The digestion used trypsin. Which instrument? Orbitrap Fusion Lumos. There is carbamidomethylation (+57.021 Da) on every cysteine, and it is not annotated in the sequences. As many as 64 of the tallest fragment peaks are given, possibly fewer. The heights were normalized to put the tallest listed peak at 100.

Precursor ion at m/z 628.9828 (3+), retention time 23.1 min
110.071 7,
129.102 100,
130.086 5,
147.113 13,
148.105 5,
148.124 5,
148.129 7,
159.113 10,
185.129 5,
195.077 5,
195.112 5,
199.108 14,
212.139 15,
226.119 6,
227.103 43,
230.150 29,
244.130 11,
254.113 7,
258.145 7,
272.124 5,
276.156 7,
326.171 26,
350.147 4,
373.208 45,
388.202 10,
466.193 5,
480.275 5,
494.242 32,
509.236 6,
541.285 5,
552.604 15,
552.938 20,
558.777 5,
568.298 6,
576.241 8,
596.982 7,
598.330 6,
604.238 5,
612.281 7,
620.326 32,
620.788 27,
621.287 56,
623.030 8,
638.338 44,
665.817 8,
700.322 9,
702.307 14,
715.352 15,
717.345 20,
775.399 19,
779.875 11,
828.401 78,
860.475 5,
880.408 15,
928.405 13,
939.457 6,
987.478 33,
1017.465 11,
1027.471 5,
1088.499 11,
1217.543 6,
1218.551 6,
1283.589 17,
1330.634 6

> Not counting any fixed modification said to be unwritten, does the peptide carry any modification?
No modifications to list.

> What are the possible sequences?
TKPEVLEAHYGSAEPEK
Confidence: high, 99%
Could also be: none in contention

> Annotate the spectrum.
110.071 [imm(H)]; 129.102 [y1-H2O]; 130.086 [y1-NH3]; 147.113 [y1]; 212.139 [b2-H2O]; 230.150 [b2]; 258.145 [y2-H2O]; 276.156 [y2]; 326.171 [internal PEV]; 373.208 [y3]; 509.236 [y9(2+)]; 552.604 [y15(3+)]; 552.938 [y15(3+) iso1]; 568.298 [internal PEVLE]; 665.817 [y12(2+)]; 700.322 [y7-NH3]; 715.352 [y13(2+)]; 717.345 [y7]; 779.875 [y14(2+)]; 828.401 [y15(2+)]; 880.408 [y8]; 1017.465 [y9]; 1088.499 [y10]; 1217.543 [y11]; 1218.551 [y11 iso1]; 1330.634 [y12]